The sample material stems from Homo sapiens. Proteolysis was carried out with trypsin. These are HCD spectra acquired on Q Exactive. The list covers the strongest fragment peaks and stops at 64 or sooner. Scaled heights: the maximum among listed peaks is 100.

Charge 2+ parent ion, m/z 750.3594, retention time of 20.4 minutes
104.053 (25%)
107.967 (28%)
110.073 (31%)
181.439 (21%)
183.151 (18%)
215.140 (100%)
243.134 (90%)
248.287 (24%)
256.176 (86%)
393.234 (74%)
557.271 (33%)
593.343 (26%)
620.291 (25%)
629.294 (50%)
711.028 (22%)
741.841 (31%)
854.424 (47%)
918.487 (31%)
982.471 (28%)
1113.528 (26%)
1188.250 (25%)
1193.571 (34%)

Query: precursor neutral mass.
It is 1498.704 Da, since (m/z − 1.00728) × 2 gives that value.

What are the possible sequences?
LESGMQNM[+15.9949]SIHTK[+8.0142]
Estimated confidence: 0.98

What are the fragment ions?
104.05 → Imm-M
110.07 → Imm-H
215.14 → a2
243.13 → b2
256.18 → y2
393.23 → y3
557.27 → y9++
593.34 → y5
620.29 → y11-H2O++
629.29 → y11++
741.84 → precursor-NH3++
854.42 → y7
918.49 → y8-CH4SO
982.47 → y8
1113.53 → y9

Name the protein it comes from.
Keratin, type II cytoskeletal 8 (KRT8, P05787), residues 402 to 414.

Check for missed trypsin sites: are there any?
Zero.

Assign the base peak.
m/z 215.140 is a2: the first 2 residues (LE), charge 1+, minus CO.

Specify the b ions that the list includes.
b2.